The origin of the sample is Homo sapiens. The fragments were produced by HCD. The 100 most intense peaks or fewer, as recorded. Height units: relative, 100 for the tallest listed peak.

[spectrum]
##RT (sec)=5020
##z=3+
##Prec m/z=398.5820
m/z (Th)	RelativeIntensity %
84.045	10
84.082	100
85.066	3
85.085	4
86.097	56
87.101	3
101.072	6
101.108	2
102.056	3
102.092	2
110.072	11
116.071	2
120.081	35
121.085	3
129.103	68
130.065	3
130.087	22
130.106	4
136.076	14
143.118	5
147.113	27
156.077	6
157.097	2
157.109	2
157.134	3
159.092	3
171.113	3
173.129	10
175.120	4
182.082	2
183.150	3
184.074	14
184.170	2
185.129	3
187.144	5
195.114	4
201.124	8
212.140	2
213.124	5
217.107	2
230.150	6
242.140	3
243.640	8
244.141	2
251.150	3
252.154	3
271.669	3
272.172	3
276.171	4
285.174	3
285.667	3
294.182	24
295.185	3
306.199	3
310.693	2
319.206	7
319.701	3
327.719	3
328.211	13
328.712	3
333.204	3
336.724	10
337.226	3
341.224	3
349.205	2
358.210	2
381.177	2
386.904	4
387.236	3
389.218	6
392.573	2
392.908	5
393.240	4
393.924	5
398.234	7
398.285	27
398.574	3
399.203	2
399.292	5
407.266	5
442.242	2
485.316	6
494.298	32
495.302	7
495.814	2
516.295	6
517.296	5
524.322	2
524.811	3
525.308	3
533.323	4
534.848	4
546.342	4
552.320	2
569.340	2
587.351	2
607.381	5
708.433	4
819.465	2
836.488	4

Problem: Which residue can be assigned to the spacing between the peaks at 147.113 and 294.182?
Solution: Here the gap is 147.069, a match for phenylalanine (F) with its residue mass of 147.068.

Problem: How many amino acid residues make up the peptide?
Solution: It has 10 residues.

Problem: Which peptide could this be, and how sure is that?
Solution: KTKQTISLFK - 99%

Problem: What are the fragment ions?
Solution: 84.045 -> Imm-Q-NH3, 84.082 -> Imm-K-NH3, 85.085 -> Imm-K-NH3 M+1, 86.097 -> Imm-L/I, 87.101 -> Imm-L/I M+1, 101.072 -> Imm-Q, 101.108 -> a1+, 120.081 -> Imm-F, 121.085 -> Imm-F M+1, 129.103 -> y1-H2O+, 130.087 -> y1-NH3+, 130.106 -> y1-H2O+ M+1, 147.113 -> y1+, 171.113 -> b3-NH3++, 212.140 -> b2-H2O+, 213.124 -> b2-NH3+, 230.150 -> b2+, 276.171 -> y2-H2O+, 285.174 -> b5-H2O++, 285.667 -> b5-NH3++, 294.182 -> y2+, 295.185 -> y2+ M+1, 358.210 -> internal-TKQ, 392.573 -> parent-H2O+++, 392.908 -> parent-NH3+++, 393.240 -> parent-NH3+++ M+1, 407.266 -> y3+, 494.298 -> y4+, 495.302 -> y4+ M+1, 524.811 -> y9-NH3++, 525.308 -> y9-NH3++ M+1, 533.323 -> y9++, 569.340 -> b5-H2O+, 587.351 -> b5+, 607.381 -> y5+, 708.433 -> y6+, 819.465 -> y7-NH3+, 836.488 -> y7+

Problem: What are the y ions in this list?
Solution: y1, y2, y3, y4, y5, y6, y7 and y9.

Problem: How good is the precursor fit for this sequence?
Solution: Taking 398.5799 as the calculated m/z, the error equals +5.2 ppm.

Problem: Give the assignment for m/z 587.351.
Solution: It is b5+ at m/z 587.351: the first 5 residues (KTKQT), charge 1+.